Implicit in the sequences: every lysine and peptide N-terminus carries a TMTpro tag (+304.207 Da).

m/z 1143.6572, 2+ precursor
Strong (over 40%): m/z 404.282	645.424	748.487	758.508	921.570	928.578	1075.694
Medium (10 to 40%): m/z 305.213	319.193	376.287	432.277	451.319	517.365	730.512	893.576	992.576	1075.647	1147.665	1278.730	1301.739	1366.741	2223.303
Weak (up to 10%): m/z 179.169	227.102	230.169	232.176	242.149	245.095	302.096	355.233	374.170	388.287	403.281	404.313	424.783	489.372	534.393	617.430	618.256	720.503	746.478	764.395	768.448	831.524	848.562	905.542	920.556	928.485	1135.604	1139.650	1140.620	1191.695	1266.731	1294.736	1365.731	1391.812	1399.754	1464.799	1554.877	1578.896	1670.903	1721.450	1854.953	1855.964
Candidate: VIQLYPEFPM[+15.9949]PISK
Est. probability: 0.99
Next best: nothing close
Modified residues: oxidation on M10
Precursor error: +0.3 ppm
Intensity explained: 72%
Backbone bonds with an ion: 9 of 13
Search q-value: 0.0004
From protein: Amine oxidase (Aoc1l3, Q6WIZ7)
Order not fixed by the main ion series: P6-E7, P9-M10, P11-S13
Assignments:
451.319: y1
748.487: y4
992.576: y6
1139.650: y7
1365.731: y9
404.282: b1
517.365: b2
645.424: b3
758.508: b4
921.570: b5
1147.665: b7
1294.736: b8
831.524: y5-CH4SO
928.578: y6-CH4SO
1075.647: y7-CH4SO
1301.739: y9-CH4SO
1464.799: y10-CH4SO
376.287: a1
489.372: a2
617.430: a3
730.512: a4
893.576: a5
1266.731: a8
227.102: internal PE
242.149: internal IQ
245.095: internal PM[+15.9949]
355.233: internal IQL
374.170: internal PEF
618.256: internal PEFPM[+15.9949]
305.213: whole tag

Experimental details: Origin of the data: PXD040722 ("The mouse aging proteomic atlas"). The sample was taken from Mus musculus. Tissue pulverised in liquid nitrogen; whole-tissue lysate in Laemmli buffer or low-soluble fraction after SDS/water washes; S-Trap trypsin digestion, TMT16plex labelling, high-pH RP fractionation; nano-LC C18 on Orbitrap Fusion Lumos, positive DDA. Conditions of this sample: strain: C57BL/6J; genotype: wild type; mixed in run: ages 6, 15, 24 and 30 months. The sample was digested using trypsin. Tandem mass spectra were obtained on Orbitrap Fusion Lumos.